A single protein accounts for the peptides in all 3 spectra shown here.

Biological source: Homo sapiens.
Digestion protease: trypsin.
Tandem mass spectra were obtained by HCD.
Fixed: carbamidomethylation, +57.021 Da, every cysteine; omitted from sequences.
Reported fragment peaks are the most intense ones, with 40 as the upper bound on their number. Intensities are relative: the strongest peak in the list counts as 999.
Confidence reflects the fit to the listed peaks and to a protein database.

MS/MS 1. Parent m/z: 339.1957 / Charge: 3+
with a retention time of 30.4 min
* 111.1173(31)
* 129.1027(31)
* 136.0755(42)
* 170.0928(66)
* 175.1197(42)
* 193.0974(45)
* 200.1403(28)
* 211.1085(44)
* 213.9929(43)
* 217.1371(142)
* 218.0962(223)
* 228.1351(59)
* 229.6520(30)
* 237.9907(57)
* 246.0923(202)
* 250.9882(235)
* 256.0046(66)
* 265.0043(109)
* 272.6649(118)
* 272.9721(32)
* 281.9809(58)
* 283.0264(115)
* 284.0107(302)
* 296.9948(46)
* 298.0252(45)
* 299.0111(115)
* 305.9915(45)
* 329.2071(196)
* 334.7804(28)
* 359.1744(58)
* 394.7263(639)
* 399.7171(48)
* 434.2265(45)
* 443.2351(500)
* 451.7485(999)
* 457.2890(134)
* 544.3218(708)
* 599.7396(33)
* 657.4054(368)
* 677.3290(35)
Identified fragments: y(1) +R at 175.12 | y(4) +GPK at 457.29 | y(5) +S at 544.32 | y(5)^2+ at 272.66 | y(6) +I at 657.41 | y(6)^2+ at 329.21 | y(7)^2+ +M at 394.73 | y(8)^2+ +N at 451.75 | b(2) +IN at 228.14 | b(3) +M at 359.17 | y(8)-17^2+ at 443.24 | b(2)-17 at 211.11 | a(2) at 200.14 | int(NM-28) at 218.10 | int(NM) at 246.09
Interpretation: INMISGPKR
Certainty: 99%

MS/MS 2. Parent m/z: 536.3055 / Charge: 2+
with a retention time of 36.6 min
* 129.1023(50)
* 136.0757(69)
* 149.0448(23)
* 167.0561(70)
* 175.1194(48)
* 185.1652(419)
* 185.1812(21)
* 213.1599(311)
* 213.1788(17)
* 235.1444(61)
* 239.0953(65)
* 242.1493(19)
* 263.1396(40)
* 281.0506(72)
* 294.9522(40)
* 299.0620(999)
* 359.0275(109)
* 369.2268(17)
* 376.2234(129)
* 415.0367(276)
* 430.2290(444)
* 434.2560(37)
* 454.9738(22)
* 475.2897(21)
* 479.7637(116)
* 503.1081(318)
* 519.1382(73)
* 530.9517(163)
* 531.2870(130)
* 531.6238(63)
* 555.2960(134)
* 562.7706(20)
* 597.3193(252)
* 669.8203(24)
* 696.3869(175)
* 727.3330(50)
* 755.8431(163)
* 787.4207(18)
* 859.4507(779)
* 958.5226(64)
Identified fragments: y(1) +R at 175.12 | y(3) +MK at 434.26 | y(4) +Y at 597.32 | y(5) +V at 696.39 | y(6) +Y at 859.45 | y(6)^2+ at 430.23 | y(7) +V at 958.52 | y(7)^2+ at 479.76 | b(2) +IV at 213.16 | b(3) +Y at 376.22 | b(4) +V at 475.29 | a(2) at 185.17 | int(VY-28) at 235.14 | int(VY) at 263.14 | imm Y at 136.08
Interpretation: IVYVYMKR
Certainty: 99%

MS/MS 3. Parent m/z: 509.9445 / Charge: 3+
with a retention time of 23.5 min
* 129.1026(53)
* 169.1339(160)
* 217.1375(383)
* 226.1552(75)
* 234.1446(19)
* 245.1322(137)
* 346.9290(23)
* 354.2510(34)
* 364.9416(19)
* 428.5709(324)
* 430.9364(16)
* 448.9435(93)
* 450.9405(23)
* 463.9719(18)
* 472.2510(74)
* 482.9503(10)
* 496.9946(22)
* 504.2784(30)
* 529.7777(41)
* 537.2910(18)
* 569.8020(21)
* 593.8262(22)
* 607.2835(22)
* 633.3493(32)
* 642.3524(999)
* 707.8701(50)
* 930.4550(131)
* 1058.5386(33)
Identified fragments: y(2) +SK at 234.14 | y(5) +GNV at 504.28 | y(9) at 930.46 | y(10)^2+ +K at 529.78 | y(11)^2+ +K at 593.83 | y(12)^2+ +P at 642.35 | y(12)^3+ at 428.57 | y(13)^2+ +M at 707.87 | y(13)^3+ at 472.25 | b(2) +IM at 245.13 | y(1)-18 at 129.10 | y(12)-18^2+ at 633.35 | a(2) at 217.14 | int(PK) at 226.16 | int(PKK) at 354.25
Interpretation: IMPKKPAEEGNVSK
Certainty: 99%

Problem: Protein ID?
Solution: Protein SSX3 (SSX3, Q99909).

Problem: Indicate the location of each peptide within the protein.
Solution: IVYVYMKR (46-53), IMPKKPAEEGNVSK (111-124), INMISGPKR (151-159).

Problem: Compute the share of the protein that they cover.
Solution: 16% of the sequence (31 out of 188 residues).